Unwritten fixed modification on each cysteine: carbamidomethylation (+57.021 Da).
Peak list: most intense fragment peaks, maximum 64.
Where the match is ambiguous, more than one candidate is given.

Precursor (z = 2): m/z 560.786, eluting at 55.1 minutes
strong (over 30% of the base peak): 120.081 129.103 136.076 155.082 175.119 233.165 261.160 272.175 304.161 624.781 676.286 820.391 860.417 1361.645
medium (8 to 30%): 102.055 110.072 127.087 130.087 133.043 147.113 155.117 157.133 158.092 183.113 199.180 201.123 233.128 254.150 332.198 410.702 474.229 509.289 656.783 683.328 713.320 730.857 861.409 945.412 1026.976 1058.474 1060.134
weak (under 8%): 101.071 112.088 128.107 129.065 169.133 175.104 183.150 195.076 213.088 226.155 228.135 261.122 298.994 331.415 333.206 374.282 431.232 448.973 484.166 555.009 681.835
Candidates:
1. IFAISDSPDR: confident, 98%
PTMs: none
Molecular formula: C49H77N13O17
Bond coverage: 5 of 9
Precursor neutral mass: 1119.557 Da
Order not shown by the fragments: I1-F2, S5-D6, S7-D9
Peak identities:
175.12  y1
474.23  y4
676.29  y6
860.42  y8
261.16  b2
332.20  b3
158.09  y1-NH3
233.17  a2
112.09  imm. R-NH3
120.08  imm. F

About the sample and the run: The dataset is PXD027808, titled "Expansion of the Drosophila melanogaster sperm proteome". Taxonomy: Drosophila melanogaster. Experimental condition: strain: w1118; material: sperm from seminal vesicles; time: 7 days old; medium: cornmeal medium. Protease for the digest: trypsin. Note that the instrument was Q Exactive.